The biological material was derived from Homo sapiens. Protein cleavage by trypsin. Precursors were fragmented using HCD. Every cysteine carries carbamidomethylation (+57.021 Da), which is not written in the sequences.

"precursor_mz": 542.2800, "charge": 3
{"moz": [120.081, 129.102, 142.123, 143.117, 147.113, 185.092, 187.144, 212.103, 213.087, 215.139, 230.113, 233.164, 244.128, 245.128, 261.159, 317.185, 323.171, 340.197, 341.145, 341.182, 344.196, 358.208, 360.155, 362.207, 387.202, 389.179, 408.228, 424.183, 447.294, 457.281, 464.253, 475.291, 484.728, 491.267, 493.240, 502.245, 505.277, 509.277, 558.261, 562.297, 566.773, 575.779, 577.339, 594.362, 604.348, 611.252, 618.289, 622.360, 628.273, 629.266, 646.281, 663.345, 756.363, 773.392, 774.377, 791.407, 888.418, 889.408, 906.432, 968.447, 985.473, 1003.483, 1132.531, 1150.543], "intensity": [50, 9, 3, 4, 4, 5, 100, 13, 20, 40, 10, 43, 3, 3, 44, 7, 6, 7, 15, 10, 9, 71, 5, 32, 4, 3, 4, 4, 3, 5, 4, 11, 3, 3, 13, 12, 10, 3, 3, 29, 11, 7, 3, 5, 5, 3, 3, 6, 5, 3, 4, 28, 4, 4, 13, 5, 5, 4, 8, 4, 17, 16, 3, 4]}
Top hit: TLFLFPN[+0.9840]QTGFPNK (probable)
Mods: deamidation on N7
Elemental formula: C78H113N17O21
Calculated monoisotopic mass: 1623.8297 Da
Precursor error: -7.1 ppm
Bonds covered: 12 of 13
From protein: Brevican core protein (BCAN, Q96GW7)
Organism: Homo sapiens
Observed mass: 1623.818 Da
Order not fixed by the main ion series: T1-L2
What each peak is:
| m/z | ion |
|---|---|
| 120.081 | F immonium |
| 129.102 | y(1)-H2O |
| 147.113 | y(1) |
| 185.092 | int PN[+0.9840]-CO |
| 187.144 | a(2) |
| 212.103 | int PN |
| 213.087 | int PN[+0.9840] |
| 215.139 | b(2) |
| 230.113 | int QT |
| 244.128 | y(2)-NH3 |
| 245.128 | int FP |
| 261.159 | y(2) |
| 323.171 | y(6)-H2O++ |
| 340.197 | y(3)-H2O |
| 341.145 | int PN[+0.9840]Q |
| 341.182 | y(3)-NH3 |
| 344.196 | b(3)-H2O |
| 358.208 | y(3) |
| 360.155 | int FPN[+0.9840] |
| 362.207 | b(3) |
| 387.202 | y(7)-H2O++ |
| 408.228 | int FLF |
| 447.294 | a(4) |
| 457.281 | b(4)-H2O |
| 475.291 | b(4) |
| 493.240 | y(9)-H2O++ |
| 502.245 | y(9)++ |
| 505.277 | y(4) |
| 562.297 | y(5) |
| 566.773 | y(10)-H2O++ |
| 575.779 | y(10)++ |
| 594.362 | a(5) |
| 604.348 | b(5)-H2O |
| 622.360 | b(5) |
| 646.281 | int PN[+0.9840]QTGF |
| 663.345 | y(6) |
| 773.392 | y(7)-H2O |
| 774.377 | y(7)-NH3 |
| 791.407 | y(7) |
| 888.418 | y(8)-H2O |
| 889.408 | y(8)-NH3 |
| 906.432 | y(8) |
| 985.473 | y(9)-H2O |
| 1003.483 | y(9) |
| 1132.531 | y(10)-H2O |
| 1150.543 | y(10) |